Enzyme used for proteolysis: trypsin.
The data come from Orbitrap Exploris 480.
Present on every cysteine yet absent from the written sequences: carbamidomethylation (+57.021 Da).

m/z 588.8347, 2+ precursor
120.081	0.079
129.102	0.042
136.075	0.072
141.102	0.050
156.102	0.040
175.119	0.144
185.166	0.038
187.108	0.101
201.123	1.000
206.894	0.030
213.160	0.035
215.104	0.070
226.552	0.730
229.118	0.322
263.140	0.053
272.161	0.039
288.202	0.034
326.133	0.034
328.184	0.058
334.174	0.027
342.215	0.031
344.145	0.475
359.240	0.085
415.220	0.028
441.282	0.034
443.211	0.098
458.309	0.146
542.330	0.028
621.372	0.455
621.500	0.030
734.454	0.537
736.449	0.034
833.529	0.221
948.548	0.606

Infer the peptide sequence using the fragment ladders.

Precursor record: m/z 588.8347 | charge 2+ | neutral mass 1175.655 Da.

With water plus a proton (19.018) as the starting point, the y ladder from the C-terminus reads:
y1 175.119: +156.101 = R
y2 288.202: +113.083 = L/I
y3 359.240: +71.038 = A
y4 458.309: +99.069 = V
y5 621.372: +163.063 = Y
y6 734.454: +113.082 = L/I
y7 833.529: +99.075 = V
y8 948.548: +115.019 = D
From the last y ion to the whole peptide (MH+): 228.11 = perhaps D + L/I, or E + V (order unknown)

The b series goes from the N-terminus, and its starting value is a proton (1.007):
b2 229.118: +228.111 = perhaps D + L/I, or E + V, or M + P (order unknown)
b3 344.145: +115.027 = D
b4 443.211: +99.066 = V

Partial sequence: {228.111}DVLYVALR. Mass does not tell L from I, so L stands for either.

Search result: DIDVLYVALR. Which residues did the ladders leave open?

228.111: DI, 228.111 by calculation
Peptide mass: 1175.655 Da (calculated).

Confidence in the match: probable
Runners-up: DLDVLYVALR [outside chance]
What each peak is (top candidate):
175.119 y1 +R
288.202 y2 +L
359.240 y3 +A
458.309 y4 +V
621.372 y5 +Y
734.454 y6 +L
833.529 y7 +V
948.548 y8 +D
229.118 b2 +DI
344.145 b3 +D
443.211 b4 +V
342.215 y3-17
441.282 y4-17
326.133 b3-18
201.123 a2
415.220 a4
185.166 internal VL-28
187.108 internal DV-28
213.160 internal VL
215.104 internal DV
263.140 internal YV
328.184 internal IDV
334.174 internal YVA
136.075 imm(Y)